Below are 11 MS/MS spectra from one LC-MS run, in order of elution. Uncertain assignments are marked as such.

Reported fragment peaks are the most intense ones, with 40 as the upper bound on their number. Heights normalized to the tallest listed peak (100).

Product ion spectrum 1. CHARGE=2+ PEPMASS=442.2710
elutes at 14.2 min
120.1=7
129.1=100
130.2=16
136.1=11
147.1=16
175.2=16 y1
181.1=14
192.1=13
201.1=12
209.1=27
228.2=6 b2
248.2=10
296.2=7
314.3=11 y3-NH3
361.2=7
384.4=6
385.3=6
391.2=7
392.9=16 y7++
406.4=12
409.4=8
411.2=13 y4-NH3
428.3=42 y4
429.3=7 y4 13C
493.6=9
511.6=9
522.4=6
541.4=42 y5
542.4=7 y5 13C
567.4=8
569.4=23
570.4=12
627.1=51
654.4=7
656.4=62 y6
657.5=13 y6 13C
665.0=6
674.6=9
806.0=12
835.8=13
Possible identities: {"VKDLPGVR": "90%"}
Molecular formula: C39H70N12O11
Precursor mass error: -1.4 ppm
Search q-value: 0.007

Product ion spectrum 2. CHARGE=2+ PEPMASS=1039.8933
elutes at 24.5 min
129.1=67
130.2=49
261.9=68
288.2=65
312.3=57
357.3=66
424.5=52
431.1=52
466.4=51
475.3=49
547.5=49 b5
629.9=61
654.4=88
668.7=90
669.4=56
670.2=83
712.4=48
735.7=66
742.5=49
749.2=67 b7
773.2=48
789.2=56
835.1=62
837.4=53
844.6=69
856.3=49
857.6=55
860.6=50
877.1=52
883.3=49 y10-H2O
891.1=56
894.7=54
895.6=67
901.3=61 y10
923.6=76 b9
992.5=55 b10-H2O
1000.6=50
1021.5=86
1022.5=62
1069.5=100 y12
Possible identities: {"EDKSSDSSSSPAGGMGGM(ox)GGMM": "30%", "EDKSSDSSSSPAGGMGGMGGM(ox)M": "30%", "EDKSSDSSSSPAGGM(ox)GGMGGMM": "25%", "EDKSSDSSSSPAGGMGGMGGMM(ox)": "5%"}

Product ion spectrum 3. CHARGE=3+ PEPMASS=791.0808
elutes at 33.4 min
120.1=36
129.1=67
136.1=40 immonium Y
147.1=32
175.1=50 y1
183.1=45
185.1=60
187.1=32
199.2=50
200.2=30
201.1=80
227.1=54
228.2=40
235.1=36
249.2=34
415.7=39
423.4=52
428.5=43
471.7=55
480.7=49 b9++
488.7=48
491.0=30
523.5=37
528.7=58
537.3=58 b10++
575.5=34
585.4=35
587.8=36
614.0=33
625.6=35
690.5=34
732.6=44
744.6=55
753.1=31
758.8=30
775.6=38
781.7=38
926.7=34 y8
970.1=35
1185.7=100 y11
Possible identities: {"HGKPENPLSIIGTTDTTGTYIR": "60%"}

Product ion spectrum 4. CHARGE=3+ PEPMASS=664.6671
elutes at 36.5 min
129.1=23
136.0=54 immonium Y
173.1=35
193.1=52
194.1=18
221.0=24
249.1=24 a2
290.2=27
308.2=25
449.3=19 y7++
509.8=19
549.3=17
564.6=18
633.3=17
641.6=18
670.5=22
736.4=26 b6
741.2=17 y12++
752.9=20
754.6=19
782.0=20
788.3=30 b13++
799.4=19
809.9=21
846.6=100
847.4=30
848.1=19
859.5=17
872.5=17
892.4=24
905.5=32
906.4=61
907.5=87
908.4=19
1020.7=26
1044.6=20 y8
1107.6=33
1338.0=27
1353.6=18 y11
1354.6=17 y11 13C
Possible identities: {"IYFSKPVIFDNYSENR": "90%"}
Molecular formula: C93H134N22O27
Precursor mass error: +0.3 ppm
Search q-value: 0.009

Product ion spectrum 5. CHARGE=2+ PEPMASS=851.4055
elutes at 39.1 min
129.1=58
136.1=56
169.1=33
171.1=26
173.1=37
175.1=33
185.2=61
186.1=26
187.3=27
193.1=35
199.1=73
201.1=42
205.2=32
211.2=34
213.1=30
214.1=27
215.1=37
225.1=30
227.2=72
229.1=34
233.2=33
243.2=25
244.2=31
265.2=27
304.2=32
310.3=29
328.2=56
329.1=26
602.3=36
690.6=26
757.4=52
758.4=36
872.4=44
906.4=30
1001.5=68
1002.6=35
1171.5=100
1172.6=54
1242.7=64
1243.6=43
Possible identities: none found

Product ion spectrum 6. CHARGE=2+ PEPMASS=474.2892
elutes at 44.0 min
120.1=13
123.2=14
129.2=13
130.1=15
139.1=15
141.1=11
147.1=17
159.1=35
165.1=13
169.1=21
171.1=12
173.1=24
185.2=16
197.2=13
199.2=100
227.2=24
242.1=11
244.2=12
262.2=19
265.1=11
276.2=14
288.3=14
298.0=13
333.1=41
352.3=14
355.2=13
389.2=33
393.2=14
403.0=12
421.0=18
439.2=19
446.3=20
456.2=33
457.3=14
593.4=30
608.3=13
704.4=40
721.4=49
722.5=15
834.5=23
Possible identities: not identified

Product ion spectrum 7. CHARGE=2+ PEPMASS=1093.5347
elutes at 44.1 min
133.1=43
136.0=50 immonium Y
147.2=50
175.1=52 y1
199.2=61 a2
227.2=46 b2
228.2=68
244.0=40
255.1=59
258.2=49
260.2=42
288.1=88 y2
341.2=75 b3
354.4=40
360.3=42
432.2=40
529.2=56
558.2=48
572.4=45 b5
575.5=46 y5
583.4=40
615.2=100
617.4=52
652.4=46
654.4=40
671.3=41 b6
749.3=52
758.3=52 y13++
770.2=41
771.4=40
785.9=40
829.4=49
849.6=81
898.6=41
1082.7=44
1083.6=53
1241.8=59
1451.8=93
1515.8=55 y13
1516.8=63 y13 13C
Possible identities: {"IINAC(cam)VPLSEM(ox)FGYATDLR": "90%"}
Molecular formula: C96H152N24O30S2
Precursor mass error: +0.0 ppm
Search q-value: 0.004

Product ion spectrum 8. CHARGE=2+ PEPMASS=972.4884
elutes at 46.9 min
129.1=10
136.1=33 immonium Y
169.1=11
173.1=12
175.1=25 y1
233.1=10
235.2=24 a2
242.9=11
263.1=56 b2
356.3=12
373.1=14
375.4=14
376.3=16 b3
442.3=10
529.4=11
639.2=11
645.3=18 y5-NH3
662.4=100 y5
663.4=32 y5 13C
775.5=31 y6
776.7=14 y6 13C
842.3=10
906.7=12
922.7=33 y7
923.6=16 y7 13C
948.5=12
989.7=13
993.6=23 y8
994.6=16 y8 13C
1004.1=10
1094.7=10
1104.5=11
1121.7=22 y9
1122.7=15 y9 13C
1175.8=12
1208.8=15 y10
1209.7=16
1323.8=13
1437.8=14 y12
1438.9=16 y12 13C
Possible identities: {"VYIMDNSQAFLPNYLR": "99%"}
Molecular formula: C89H134N22O25S
Precursor mass error: +0.6 ppm
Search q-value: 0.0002

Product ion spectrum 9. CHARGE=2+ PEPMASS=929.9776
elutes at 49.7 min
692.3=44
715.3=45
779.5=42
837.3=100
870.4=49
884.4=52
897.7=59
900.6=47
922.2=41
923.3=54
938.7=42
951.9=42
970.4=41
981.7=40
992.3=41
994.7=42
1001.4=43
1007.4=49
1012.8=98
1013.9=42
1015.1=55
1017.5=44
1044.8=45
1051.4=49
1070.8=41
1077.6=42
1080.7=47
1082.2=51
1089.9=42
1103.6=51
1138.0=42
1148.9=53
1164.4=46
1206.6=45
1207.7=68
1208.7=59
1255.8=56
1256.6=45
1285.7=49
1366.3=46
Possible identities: no confident match

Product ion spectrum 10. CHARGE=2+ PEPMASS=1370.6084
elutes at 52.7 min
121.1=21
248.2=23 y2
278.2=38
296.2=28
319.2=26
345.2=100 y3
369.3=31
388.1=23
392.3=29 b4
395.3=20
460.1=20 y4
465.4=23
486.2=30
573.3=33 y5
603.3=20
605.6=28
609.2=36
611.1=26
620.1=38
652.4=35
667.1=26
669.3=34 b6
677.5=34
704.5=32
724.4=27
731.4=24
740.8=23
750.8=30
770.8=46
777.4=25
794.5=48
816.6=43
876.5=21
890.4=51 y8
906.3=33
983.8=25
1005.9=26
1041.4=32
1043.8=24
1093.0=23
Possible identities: {"GNYGYNAATDEYGDMIDFGILDPTK": "90%"}
Molecular formula: C121H174N28O43S
Precursor mass error: +0.4 ppm
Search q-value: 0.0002

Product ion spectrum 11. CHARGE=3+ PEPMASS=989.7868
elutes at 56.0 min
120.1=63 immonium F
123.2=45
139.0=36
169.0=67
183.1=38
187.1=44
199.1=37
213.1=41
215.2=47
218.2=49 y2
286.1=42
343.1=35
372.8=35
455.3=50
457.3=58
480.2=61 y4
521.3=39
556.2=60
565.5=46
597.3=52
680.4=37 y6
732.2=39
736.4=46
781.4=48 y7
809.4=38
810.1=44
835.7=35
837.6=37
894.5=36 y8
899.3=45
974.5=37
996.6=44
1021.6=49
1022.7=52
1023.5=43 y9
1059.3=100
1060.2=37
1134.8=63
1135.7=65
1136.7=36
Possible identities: {"GIMGYTEDEVVSTDFNGEELTSIFDAK": "90%"}
Molecular formula: C129H195N29O49S
Precursor mass error: +0.2 ppm
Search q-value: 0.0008

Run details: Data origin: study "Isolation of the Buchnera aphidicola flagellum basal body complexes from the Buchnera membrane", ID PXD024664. Organism(s): Buchnera aphidicola str. APS (Acyrthosiphon pisum). Buchnera cells isolated from pea aphids, lysed (lysozyme, EDTA, Triton, DNase), pH 10, 5000g spins, 30,000g pellet in TET buffer; SDS-PAGE bands excised; C18 nanoLC-MS/MS on Orbitrap Fusion, HCD; SEQUEST/Proteome Discoverer. Sample conditions: strain: APS (symbiont of Acyrthosiphon pisum); material: Buchnera cells isolated from pea aphids; host: Acyrthosiphon pisum line LSR1, 4th instar. Digestion: trypsin. Instrument | Orbitrap Fusion. Fragment masses are of low resolution, good to about 0.5 m/z.